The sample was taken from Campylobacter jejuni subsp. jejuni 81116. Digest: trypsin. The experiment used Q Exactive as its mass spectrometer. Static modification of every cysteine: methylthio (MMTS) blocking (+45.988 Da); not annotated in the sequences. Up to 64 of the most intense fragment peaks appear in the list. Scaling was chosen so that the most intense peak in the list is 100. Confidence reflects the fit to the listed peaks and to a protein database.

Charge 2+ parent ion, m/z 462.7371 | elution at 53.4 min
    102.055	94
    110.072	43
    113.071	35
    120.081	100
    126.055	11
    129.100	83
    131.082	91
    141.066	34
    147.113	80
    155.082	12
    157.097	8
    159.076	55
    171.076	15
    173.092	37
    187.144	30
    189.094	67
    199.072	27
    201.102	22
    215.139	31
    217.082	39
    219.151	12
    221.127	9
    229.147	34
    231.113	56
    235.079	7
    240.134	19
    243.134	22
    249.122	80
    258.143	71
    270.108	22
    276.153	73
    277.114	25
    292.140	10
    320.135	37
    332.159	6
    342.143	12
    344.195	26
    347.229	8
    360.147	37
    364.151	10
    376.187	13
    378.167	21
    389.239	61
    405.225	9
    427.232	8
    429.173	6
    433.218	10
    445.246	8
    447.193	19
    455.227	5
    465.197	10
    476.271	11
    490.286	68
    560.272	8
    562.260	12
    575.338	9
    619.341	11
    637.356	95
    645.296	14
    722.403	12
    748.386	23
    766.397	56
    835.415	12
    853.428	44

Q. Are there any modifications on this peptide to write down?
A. No modification to report.

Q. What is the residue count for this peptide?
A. It has 8 residues.

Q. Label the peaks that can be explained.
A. y1 = 147.113, y2 = 276.153, y3 = 389.239, y4 = 490.286, y5 = 637.356, y6 = 766.397, y7 = 853.428, b2 = 159.076, y2-H2O = 258.143, y5-H2O = 619.341, y6-H2O = 748.386, y7-H2O = 835.415, b2-H2O = 141.066, b3-H2O = 270.108, a2 = 131.082, internal TL-CO = 187.144, internal SE-H2O = 199.072, internal TL = 215.139, internal SE = 217.082, internal FT-CO = 221.127, internal FT-H2O = 231.113, internal LE = 243.134, internal FT = 249.122, internal SEF = 364.151, internal EFT = 378.167, internal SEFT = 465.197, immonium E = 102.055, immonium F = 120.081

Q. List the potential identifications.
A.
1) ASEFTLEK, very strong

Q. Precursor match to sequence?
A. Since the calculated m/z is 462.7373, the error works out to -0.4 ppm.

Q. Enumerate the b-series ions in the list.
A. b2.

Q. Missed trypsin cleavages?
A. No site was missed.